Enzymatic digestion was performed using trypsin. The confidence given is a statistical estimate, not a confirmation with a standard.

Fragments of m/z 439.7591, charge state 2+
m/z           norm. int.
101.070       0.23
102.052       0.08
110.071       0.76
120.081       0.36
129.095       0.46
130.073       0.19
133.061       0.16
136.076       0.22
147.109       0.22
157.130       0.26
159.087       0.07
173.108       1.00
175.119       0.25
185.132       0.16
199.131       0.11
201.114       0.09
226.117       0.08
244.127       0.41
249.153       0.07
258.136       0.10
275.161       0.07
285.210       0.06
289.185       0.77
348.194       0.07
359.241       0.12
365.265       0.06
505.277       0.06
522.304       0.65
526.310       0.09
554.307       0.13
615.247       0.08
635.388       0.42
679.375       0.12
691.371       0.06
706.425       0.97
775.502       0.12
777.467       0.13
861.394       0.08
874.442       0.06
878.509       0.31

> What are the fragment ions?
175.119 is y1; 359.241 is y3; 522.304 is y4; 635.388 is y5; 706.425 is y6; 777.467 is y7; 244.127 is b3; 505.277 is y4-NH3; 226.117 is b3-H2O; 878.509 is precursor; 348.194 is int AIY; 136.076 is immonium Y

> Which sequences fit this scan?
TAAIYLAR, probability 99%

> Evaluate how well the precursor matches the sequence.
We calculate m/z 439.7584, so the error is +1.7 ppm.

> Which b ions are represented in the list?
b3.